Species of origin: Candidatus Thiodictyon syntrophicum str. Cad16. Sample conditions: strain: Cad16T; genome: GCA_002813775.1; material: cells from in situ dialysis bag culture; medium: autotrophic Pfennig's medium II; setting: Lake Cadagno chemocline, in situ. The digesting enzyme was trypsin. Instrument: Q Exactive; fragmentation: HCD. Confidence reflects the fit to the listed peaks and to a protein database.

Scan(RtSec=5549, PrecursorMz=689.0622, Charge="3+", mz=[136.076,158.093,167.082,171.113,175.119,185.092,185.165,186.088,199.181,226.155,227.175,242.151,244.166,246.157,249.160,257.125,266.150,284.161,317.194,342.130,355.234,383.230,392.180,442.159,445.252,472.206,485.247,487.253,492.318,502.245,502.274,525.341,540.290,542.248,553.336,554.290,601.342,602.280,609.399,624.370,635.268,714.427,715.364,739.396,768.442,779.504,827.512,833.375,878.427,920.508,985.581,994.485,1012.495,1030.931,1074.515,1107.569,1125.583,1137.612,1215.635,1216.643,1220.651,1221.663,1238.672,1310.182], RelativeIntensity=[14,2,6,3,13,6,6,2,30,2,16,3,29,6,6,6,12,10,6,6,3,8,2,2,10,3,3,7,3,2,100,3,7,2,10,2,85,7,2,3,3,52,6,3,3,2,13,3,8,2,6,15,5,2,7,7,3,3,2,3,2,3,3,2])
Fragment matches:
y1: 175.12
y2: 246.16
y3: 317.19
y4: 445.25
y5: 502.27
y6: 601.34
y7: 714.43
y8: 827.51
y10: 985.58
y12: 1215.64
b2: 227.18
b6: 609.40
b8: 779.50
b12: 1137.61
b13: 1238.67
y1-NH3: 158.09
y5-NH3: 485.25
b5-H2O: 492.32
b13-H2O: 1220.65
a2: 199.18
int. PS-H2O: 167.08
int. GL: 171.11
int. PS: 185.09
int. GQ: 186.09
int. GLA: 242.15
int. GQA: 257.13
int. PSV-H2O: 266.15
int. PSV: 284.16
int. PSVV: 383.23
int. PSVVGL: 553.34
y12 isotope: 1216.64
b13-H2O isotope: 1221.66
Proposed peptide: LLPSVVGLADDGTLLVGQAAR, probability 0.99
PTMs: none
Chemical formula: C91H157N25O29
Theoretical neutral mass: 2064.1579 Da
Error: +3.3 ppm
Explained intensity: 71%
Precursor neutral mass: 2064.165 Da